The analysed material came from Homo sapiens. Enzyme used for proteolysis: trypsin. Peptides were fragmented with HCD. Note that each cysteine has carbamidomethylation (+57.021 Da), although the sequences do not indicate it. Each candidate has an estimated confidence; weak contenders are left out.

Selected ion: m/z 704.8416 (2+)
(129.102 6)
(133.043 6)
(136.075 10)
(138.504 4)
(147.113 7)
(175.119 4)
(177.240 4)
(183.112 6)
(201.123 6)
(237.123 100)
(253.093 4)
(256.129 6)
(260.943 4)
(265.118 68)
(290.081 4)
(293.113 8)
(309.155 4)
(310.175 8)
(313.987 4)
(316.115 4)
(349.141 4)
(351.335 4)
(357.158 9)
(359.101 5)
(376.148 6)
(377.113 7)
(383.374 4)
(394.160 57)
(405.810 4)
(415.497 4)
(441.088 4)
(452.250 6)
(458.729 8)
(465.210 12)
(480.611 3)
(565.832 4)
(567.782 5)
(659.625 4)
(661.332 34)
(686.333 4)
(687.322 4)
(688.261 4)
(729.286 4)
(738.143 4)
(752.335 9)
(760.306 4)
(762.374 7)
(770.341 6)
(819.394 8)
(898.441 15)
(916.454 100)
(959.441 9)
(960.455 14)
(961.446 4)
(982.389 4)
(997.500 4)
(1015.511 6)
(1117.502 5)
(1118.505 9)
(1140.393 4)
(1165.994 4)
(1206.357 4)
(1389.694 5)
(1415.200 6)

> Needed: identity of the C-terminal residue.
It is lysine (K).

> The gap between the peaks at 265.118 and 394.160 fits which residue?
That is a gap of 129.042, so it matches glutamate (E) (residue mass 129.043).

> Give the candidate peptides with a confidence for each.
{"TYEVPGTPVCSAK": "confident"}

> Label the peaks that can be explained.
916.454 y9 | 237.123 a2 | 265.118 b2 | 394.160 b3 | 661.332 y6 | 898.441 y9-H2O | 465.210 y4 | 136.075 Imm-Y | 357.158 int. PVC | 458.729 y9++ | 819.394 y8 | 293.113 int. YE | 147.113 y1 | 762.374 y7 | 1015.511 y10 | 133.043 Imm-C(cam) | 201.123 y2-NH3 | 452.250 int. PGTPV | 129.102 y1-H2O | 376.148 b3-H2O | 256.129 int. PGT | 997.500 y10-H2O

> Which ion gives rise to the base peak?
That peak, m/z 916.454, is y9: the last 9 residues (PGTPVCSAK), charge 1+.

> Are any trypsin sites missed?
Missed sites: 0.